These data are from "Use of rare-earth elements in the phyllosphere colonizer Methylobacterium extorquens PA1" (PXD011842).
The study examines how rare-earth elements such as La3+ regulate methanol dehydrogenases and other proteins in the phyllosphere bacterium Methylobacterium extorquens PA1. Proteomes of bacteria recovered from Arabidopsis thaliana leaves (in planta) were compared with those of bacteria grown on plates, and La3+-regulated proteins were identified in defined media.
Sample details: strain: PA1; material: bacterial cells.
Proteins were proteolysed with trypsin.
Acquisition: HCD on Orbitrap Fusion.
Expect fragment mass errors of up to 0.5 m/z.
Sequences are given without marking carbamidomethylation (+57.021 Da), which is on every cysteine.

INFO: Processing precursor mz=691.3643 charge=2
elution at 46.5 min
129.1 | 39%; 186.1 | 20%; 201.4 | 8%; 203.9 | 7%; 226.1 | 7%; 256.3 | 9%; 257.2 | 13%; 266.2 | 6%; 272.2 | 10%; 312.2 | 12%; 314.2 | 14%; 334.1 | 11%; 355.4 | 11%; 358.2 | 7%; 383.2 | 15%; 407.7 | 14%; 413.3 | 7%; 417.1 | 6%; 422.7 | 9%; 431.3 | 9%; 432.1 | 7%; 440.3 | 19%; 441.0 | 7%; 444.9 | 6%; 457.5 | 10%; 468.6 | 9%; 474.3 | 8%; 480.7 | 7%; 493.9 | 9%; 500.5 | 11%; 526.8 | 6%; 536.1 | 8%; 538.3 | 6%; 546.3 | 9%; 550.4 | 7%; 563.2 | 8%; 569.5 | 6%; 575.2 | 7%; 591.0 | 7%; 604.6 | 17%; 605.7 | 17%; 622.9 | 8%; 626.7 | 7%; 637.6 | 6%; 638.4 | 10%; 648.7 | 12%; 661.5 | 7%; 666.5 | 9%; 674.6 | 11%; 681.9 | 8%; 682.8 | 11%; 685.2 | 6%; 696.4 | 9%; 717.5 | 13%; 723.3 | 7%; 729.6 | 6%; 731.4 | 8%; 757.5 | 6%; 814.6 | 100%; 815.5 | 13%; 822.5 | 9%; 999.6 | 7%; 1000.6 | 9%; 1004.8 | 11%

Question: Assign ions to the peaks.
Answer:
272.2 → y2
717.5 → y6
814.6 → y7
407.7 → y7++
999.6 → y9
500.5 → y9++
536.1 → y10++
312.2 → b3
383.2 → b4
440.3 → b5
550.4 → b6-H2O
604.6 → y5 or b12++
682.8 → p-H2O++
815.5 → y7 isotope

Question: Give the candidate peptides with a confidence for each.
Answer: (-17.03)-QEAAGKPLFANPR [near certain, 99%]

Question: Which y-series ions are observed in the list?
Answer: y2, y6, y7, y9 and y10.

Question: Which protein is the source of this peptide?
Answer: DNA ligase (ligA, A9VWA4), residues 204 to 216.

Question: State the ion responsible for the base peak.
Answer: The peak at m/z 814.6 is assigned to y7, which represents the last 7 residues (PLFANPR), charge 1+.